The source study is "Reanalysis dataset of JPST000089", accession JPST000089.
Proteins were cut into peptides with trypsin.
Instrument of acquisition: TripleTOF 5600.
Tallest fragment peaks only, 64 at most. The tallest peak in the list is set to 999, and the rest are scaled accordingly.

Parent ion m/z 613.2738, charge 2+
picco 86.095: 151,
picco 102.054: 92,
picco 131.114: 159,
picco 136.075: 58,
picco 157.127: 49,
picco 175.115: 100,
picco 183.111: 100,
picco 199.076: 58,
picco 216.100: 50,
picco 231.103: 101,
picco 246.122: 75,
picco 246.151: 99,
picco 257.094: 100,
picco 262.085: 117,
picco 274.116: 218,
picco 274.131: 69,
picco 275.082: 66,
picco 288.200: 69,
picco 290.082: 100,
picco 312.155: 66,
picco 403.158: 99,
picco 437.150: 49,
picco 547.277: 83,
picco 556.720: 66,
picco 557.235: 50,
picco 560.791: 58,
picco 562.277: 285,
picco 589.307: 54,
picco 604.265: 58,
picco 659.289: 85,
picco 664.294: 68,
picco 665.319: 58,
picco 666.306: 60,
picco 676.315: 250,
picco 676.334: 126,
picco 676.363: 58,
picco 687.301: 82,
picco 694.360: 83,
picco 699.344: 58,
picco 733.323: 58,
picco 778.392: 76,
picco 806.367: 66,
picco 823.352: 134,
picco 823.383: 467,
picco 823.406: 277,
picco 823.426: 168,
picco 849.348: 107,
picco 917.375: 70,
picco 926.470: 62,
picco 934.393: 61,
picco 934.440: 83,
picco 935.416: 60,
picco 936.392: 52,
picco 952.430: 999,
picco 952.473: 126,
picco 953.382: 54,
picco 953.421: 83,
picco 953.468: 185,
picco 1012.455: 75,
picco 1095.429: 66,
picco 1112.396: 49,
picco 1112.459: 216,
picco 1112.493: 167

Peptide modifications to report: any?
Yes, the peptide carries carbamidomethylation on C2 and carbamidomethylation on C6.

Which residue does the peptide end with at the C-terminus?
Arginine, written R.

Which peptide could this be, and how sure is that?
LC[Carbamidomethyl]EFNC[Carbamidomethyl]NIR
P(correct): 99%

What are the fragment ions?
175.12 y1 | 288.20 y2 | 562.28 y4 | 676.32 y5 | 823.38 y6 | 952.43 y7 | 1112.46 y8 | 556.72 y8++ | 274.12 b2 | 403.16 b3 | 659.29 y5-NH3 | 806.37 y6-NH3 | 935.42 y7-NH3 | 1095.43 y8-NH3 | 246.12 a2 | 604.27 prec-H2O++ | 86.10 immonium L/I | 102.05 immonium E

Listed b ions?
b2 and b3.

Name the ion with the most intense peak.
The ion observed at m/z 952.430 is y7. It represents the last 7 residues (EFNCNIR), charge 1+.